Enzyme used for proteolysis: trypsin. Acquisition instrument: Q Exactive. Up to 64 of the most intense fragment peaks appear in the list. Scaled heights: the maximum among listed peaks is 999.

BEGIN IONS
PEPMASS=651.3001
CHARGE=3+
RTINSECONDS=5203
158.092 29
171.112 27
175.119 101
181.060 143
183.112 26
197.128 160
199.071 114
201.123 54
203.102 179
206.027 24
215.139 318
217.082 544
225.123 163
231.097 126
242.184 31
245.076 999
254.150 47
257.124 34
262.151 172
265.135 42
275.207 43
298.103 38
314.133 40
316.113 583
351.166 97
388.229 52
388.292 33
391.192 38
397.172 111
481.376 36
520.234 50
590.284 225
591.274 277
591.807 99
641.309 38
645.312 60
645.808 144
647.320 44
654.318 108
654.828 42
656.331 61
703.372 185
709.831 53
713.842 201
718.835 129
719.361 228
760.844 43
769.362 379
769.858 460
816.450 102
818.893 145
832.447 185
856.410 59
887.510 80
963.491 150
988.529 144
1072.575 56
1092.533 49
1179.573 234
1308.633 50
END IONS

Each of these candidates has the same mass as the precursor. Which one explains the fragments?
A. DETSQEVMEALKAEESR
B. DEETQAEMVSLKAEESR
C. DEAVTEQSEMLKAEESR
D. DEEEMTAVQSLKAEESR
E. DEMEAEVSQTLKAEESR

C, DEAVTEQSEMLKAEESR.

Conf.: confident, 99%
Matched peaks:
mz,ion
158.092,y1-NH3+
171.112,internal AV
175.119,y1+
183.112,internal VT-H2O
201.123,internal VT
203.102,internal TE-CO
217.082,a2+
231.097,internal TE
242.184,internal LK
245.076,b2+
262.151,y2+
298.103,b3-H2O+
316.113,b3+
391.192,y3+
397.172,b4-H2O+
520.234,y4+
590.284,y10++
591.274,y5+
645.312,y11-H2O++
645.808,y11-NH3++
654.318,y11++
709.831,y12-H2O++
718.835,y12++
719.361,y6+
760.844,y13-NH3++
769.362,y13++
769.858,y13++ iso1
818.893,y14++
832.447,y7+
963.491,y8+
1092.533,y9+
1179.573,y10+